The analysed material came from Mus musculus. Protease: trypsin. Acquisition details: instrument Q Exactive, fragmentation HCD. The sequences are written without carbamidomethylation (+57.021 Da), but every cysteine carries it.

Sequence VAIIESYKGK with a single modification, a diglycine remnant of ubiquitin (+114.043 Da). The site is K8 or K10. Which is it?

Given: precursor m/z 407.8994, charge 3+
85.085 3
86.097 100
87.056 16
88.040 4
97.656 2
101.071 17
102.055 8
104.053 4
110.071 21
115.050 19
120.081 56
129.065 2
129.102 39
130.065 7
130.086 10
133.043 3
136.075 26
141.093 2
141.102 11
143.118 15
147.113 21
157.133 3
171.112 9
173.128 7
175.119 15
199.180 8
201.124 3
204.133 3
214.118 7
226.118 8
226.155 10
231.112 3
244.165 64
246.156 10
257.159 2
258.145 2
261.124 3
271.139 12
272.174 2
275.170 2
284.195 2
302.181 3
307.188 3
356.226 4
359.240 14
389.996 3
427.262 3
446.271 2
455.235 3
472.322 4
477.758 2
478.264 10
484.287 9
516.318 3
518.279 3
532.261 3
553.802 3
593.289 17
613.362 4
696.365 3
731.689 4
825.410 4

The site of modification is K8; the peptide is VAIIESYK(gg)GK. The observation of y1 at 147.113 and y2 at 204.133 is consistent with K8 and inconsistent with K10.

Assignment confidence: very high
Fragment assignments:
147.113 → y1
204.133 → y2
446.271 → y3
696.365 → y5
825.410 → y6
171.112 → b2
284.195 → b3
613.362 → b6
129.102 → y1-H2O
130.086 → y1-NH3
143.118 → a2
86.097 → immonium L/I
102.055 → immonium E
136.075 → immonium Y